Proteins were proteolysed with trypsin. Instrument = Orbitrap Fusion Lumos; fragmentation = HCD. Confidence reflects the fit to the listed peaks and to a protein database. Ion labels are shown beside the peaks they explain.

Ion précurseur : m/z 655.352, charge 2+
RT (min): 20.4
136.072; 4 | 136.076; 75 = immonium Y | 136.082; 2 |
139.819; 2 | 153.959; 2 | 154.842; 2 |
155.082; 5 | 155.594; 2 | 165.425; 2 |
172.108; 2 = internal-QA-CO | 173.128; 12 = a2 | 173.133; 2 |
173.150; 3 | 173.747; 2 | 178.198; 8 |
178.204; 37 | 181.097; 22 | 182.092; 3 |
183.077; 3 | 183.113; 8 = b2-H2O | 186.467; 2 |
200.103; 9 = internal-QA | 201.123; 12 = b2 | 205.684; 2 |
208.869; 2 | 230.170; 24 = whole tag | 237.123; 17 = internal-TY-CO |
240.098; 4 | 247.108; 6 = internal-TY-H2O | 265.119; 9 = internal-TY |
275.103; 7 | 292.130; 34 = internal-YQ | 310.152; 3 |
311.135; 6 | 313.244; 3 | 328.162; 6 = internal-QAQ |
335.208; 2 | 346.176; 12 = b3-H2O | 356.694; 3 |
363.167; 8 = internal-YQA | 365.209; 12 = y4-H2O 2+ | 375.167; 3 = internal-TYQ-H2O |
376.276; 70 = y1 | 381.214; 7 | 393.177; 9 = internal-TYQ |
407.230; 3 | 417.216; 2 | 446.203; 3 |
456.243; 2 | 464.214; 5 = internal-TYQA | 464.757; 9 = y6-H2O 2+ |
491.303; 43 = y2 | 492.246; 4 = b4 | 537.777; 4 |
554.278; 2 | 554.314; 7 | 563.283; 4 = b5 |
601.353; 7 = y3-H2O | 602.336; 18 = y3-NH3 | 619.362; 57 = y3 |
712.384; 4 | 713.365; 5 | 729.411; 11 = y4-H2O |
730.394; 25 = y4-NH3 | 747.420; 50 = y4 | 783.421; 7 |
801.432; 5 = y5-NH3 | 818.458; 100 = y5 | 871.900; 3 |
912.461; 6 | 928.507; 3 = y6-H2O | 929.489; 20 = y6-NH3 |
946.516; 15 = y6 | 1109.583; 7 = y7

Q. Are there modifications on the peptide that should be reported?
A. Yes. To report: a TMT 6/10/11-plex tag on K9.

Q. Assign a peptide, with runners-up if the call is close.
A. VTYQAQQDK[TMT6plex]
ID confidence: secure

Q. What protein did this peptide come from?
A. Microsomal triglyceride transfer protein large subunit (Mttp, O08601), residues 176 to 184.

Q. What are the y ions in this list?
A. y1, y2, y3, y4, y5, y6 and y7.